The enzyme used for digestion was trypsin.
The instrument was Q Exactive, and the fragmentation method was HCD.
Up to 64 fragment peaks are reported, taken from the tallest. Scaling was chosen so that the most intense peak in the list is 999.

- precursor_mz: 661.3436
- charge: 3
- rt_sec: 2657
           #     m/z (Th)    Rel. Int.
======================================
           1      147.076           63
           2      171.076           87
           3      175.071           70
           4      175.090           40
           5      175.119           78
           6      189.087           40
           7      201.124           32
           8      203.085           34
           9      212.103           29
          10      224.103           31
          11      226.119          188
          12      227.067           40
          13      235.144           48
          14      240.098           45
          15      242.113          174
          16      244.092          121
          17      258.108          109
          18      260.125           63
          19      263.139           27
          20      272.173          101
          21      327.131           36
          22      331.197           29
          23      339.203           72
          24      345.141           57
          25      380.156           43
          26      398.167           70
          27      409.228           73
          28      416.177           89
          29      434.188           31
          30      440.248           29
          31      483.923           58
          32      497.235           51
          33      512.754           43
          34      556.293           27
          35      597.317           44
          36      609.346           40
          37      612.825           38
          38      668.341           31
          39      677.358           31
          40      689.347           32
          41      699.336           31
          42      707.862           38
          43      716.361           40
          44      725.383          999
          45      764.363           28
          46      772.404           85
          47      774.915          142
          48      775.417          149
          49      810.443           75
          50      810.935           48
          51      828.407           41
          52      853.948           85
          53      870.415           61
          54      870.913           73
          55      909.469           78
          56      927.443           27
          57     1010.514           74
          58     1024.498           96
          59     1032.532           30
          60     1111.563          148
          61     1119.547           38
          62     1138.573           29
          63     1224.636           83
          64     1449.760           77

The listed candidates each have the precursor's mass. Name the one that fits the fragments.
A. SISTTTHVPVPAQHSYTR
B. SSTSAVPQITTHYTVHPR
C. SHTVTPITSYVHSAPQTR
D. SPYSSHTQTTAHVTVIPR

B, sequence SSTSAVPQITTHYTVHPR.

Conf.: 99%
Identified fragments:
175.119  y1+
272.173  y2+
409.228  y3+
609.346  y5+
772.404  y6+
909.469  y7+
1010.514  y8+
1111.563  y9+
556.293  y9++
1224.636  y10+
612.825  y10++
1449.760  y12+
725.383  y12++
774.915  y13++
810.443  y14++
853.948  y15++
175.071  b2+
434.188  b5+
668.341  y11-NH3++
258.108  b3-H2O+
345.141  b4-H2O+
416.177  b5-H2O+
147.076  a2+
171.076  ST-H2O internal
189.087  ST internal
201.124  TV internal
226.119  PQ internal
242.113  TSA-H2O internal
260.125  TSA internal
339.203  PQI internal
440.248  PQIT internal
775.417  y13++ iso1